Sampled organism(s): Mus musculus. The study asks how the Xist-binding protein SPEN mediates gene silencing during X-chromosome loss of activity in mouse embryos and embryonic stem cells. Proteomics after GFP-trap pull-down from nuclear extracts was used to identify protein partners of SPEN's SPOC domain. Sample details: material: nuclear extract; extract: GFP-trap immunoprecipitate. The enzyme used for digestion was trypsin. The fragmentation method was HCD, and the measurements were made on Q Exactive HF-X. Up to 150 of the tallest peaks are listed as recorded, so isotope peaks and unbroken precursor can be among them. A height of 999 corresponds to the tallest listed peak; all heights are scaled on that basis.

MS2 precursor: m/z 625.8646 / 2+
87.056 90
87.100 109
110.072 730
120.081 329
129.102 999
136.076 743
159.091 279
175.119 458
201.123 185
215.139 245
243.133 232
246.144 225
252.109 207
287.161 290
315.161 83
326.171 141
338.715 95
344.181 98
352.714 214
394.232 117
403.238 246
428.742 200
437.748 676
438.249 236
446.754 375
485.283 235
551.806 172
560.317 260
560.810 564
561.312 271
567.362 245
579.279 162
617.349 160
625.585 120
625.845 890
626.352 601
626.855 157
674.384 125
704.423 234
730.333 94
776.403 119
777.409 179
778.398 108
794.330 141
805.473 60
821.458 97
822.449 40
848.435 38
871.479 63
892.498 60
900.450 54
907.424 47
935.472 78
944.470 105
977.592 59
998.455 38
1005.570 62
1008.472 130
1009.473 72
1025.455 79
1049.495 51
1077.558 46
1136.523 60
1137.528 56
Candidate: SRLPLHTSINL
Confidence in the match: very high, 99%
Calculated mass: 1249.7143 Da
Error: +0.3 ppm
Share of listed intensity explained: 30%
Bond coverage: 6 of 10
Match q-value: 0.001
From protein: Kinesin-like protein KIF11 (Kif11, Q6P9P6)
Taxon: Mus musculus
Observed mass: 1249.715 Da
Identified fragments:
246.144 y_2+
567.362 b_5+
704.423 b_6+
352.714 b_6++
805.473 b_7+
403.238 b_7++
892.498 b_8+
446.754 b_8++
560.317 b_10++
394.232 b_7-H2O++
437.748 b_8-H2O++
551.806 b_10-NH3++
617.349 p-NH3++
87.056 imm N
110.072 imm H
438.249 b_8-H2O++ isotope